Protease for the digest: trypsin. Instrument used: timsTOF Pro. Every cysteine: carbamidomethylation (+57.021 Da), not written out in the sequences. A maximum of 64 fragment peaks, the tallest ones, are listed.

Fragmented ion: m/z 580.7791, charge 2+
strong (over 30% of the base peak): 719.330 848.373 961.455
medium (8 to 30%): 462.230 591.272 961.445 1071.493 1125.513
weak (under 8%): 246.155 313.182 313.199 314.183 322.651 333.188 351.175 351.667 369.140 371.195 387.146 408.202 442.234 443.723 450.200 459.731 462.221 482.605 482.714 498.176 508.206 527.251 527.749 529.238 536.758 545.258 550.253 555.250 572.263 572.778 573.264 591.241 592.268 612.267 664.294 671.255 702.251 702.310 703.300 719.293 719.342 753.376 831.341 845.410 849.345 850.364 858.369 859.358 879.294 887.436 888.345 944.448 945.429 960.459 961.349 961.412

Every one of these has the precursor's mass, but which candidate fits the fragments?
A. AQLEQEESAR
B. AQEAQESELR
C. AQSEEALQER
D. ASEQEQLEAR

A: AQLEQEESAR.

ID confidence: confident
Fragment assignments:
- 246.16: y2+
- 333.19: y3+
- 462.23: y4+
- 591.27: y5+
- 719.33: y6+
- 848.37: y7+
- 961.46: y8+
- 545.26: y9++
- 313.18: b3+
- 442.23: b4+
- 573.26: y5-H2O+
- 702.31: y6-NH3+
- 831.34: y7-NH3+
- 1071.49: y9-H2O+
- 572.26: p-NH3++
- 371.20: internal-QLE